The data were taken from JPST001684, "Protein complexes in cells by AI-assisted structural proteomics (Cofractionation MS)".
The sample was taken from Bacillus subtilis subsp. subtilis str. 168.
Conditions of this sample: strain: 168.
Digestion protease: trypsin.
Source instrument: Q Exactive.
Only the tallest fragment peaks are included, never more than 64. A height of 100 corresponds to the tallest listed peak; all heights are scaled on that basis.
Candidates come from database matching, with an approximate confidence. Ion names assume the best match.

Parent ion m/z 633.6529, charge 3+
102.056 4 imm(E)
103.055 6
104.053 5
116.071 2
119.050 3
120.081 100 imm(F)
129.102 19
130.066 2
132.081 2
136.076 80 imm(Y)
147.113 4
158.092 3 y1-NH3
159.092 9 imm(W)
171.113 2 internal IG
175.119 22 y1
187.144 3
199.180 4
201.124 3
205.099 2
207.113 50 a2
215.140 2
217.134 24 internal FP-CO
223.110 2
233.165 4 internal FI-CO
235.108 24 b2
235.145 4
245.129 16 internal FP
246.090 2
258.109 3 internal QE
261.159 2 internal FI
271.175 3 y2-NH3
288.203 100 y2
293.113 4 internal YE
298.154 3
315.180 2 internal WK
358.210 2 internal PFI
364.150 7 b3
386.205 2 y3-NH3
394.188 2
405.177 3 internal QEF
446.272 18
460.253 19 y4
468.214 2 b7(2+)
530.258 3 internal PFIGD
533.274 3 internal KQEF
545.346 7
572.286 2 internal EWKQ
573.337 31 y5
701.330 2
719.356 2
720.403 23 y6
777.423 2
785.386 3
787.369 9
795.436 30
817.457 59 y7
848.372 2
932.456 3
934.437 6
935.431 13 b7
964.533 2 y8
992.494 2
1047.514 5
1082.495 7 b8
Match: AYEWKQEFPFIGDIR
How sure: 99%
Mods: none | Elemental formula: C91H127N21O24 | Monoisotopic mass: 1897.9363 Da | Precursor mass error: +0.3 ppm | Intensity explained: 80% | Bonds covered: 9 of 14 | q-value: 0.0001 | Protein: Probable 4-aminobutyrate aminotransferase (gabT, P94427) | Protein positions: 348-362 | Organism: Bacillus subtilis | Observed mass: 1897.937 Da | Residues whose order the peaks leave open: A1-Y2, W4-E7, G12-D13